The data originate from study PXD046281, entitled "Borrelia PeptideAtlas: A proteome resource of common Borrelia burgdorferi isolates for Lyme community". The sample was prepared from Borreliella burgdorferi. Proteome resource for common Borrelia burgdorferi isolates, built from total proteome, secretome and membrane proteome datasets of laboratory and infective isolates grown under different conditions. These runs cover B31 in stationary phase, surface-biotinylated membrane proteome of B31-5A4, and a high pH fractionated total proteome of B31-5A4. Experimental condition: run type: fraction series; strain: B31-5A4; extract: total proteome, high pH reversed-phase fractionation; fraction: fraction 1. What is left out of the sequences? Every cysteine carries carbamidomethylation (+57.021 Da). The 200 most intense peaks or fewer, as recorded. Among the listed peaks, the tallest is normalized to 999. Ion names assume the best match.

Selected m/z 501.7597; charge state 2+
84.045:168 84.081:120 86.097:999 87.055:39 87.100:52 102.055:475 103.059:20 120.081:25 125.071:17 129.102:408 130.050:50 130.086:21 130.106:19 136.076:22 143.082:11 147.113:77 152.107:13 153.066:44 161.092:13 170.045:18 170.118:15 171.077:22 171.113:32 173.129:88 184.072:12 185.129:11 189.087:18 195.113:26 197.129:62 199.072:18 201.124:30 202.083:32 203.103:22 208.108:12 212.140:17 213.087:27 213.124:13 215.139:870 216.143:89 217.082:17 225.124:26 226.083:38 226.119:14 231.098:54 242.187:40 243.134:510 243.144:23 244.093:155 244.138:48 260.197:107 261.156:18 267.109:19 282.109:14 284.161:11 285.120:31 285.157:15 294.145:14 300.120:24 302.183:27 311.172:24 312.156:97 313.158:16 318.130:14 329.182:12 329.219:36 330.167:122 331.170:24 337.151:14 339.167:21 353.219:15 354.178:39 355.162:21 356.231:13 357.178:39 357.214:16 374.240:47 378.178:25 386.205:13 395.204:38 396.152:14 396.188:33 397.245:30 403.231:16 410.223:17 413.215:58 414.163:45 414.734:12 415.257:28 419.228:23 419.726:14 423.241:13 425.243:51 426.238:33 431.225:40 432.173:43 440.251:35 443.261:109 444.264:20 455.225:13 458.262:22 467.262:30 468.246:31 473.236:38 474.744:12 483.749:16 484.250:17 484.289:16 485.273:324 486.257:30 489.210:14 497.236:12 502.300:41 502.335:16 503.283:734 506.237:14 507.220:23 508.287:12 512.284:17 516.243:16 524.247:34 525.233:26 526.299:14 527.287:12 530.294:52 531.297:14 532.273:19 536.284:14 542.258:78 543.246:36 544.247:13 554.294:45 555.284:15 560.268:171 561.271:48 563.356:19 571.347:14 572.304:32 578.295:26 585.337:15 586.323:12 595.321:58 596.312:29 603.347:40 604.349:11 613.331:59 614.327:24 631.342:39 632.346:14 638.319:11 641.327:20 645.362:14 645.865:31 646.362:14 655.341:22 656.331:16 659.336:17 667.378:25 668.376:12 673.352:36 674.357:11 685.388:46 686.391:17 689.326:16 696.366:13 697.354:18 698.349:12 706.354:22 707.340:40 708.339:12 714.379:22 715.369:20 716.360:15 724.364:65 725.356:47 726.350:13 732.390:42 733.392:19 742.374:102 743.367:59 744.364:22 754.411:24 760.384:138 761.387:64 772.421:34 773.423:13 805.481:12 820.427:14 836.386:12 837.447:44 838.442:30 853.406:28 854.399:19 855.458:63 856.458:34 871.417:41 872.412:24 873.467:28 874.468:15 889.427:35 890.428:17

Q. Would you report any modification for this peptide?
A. Yes - acetylation on the N-terminus.

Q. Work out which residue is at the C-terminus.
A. Leucine or isoleucine, i.e. L/I.

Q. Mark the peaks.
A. 560.268 = y5, 673.352 = y6 +I, 760.384 = y7 +S, 243.134 = b2 +[Acetyl]-VT, 330.167 = b3 +S, 871.417 = b8, 171.113 = y2-H2O, 542.258 = y5-H2O, 543.246 = y5-NH3, 655.341 = y6-H2O, 656.331 = y6-NH3, 742.374 = y7-H2O, 225.124 = b2-H2O, 312.156 = b3-H2O, 425.243 = b4-H2O, 853.406 = b8-H2O, 215.139 = a2, 161.092 = int. TS-CO, 171.077 = int. TS-H2O, 173.129 = int. SI-CO, 189.087 = int. TS, 201.124 = int. SI, 244.093 = int. DQ, 357.178 = int. IDQ, 84.045 = immonium Q-NH3, 86.097 = immonium L/I, 87.100 = immonium L/I isotope, 216.143 = a2 isotope, 244.138 = b2 isotope, 313.158 = b3-H2O isotope, 331.170 = b3 isotope, 544.247 = y5-NH3 isotope, 561.271 = y5 isotope, 674.357 = y6 isotope, 743.367 = y7-H2O isotope, 744.364 = y7-H2O 2nd isotope, 761.387 = y7 isotope, 854.399 = b8-H2O isotope, 872.412 = b8 isotope

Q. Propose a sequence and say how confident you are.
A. [Acetyl]-VTSIDQQGI
P(correct): 99%
Alternative assignments: nothing close

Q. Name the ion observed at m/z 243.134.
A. The ion at m/z 243.134 is b2, corresponding to the first 2 residues (VT), charge 1+.